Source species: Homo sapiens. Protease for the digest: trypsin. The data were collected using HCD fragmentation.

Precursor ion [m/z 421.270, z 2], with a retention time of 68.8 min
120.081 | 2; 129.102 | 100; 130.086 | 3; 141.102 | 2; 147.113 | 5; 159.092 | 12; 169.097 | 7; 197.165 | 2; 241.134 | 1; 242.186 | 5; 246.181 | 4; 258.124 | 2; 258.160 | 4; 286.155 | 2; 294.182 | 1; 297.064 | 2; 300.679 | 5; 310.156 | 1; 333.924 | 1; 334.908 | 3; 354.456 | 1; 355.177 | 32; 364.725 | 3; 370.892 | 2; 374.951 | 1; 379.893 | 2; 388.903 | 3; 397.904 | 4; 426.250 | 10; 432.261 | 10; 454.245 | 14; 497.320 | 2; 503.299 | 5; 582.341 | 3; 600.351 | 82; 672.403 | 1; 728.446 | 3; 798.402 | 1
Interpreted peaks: 129.102 = y1-H2O | 130.086 = y1-NH3 | 147.113 = y1 | 159.092 = imm(W) | 242.186 = b2 | 246.181 = y2 | 300.679 = y5^2+ | 355.177 = int PAW | 364.725 = y6^2+ | 432.261 = y3 | 454.245 = int PAWV | 503.299 = y4 | 600.351 = y5 | 728.446 = y6
Best match: IKPAWVK
Confidence: confident, 99%
Modified residues: none | Chemical formula: C42H68N10O8 | Backbone bonds with an ion: 6 of 6